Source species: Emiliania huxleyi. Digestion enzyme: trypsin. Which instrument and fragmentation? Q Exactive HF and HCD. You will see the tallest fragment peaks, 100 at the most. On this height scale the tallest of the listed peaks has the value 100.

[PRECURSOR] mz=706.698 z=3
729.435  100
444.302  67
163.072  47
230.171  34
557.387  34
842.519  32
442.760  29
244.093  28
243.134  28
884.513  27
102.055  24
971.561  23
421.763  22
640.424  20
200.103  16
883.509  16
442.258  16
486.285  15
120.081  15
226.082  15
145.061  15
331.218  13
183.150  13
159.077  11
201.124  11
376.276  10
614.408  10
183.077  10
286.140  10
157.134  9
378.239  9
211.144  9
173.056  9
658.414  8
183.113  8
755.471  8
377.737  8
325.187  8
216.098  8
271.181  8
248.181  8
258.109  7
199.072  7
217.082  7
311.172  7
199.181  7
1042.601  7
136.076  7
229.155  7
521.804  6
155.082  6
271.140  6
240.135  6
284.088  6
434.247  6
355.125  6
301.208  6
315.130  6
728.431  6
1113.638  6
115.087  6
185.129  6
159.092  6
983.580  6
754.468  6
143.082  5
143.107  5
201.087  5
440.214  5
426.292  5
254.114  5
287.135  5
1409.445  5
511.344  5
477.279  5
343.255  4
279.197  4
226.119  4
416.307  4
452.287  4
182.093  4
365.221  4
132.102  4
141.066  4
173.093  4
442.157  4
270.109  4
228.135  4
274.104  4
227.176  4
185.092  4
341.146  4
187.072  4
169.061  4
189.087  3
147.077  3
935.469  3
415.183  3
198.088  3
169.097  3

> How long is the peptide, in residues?
20 residues long.

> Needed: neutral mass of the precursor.
With 1.00728 as the proton mass, (m/z − 1.00728) × 3 = 2117.072 Da.

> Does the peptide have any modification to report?
Yes. To be listed: a TMT 6/10/11-plex tag on the N-terminus.

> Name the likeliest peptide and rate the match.
* (tmt)-TIIGDLEAALSEGDAQAASG (0.99)

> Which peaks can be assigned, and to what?
102.055 → imm E
145.061 → y2-18
163.072 → y2
216.098 → y3-18
230.171 → tag ion
244.093 → internal GDA
271.140 → internal AQA
274.104 → internal SEG
286.140 → internal IGD
287.135 → y4-18
315.130 → internal DAQ
331.218 → b1
415.183 → internal GDLE
416.307 → a2
426.292 → b2-18
444.302 → b2
557.387 → b3
614.408 → b4
729.435 → b5
842.519 → b6
971.561 → b7
1042.601 → b8
1113.638 → b9

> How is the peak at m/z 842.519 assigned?
The ion at m/z 842.519 is b6, corresponding to the first 6 residues (TIIGDL), charge 1+.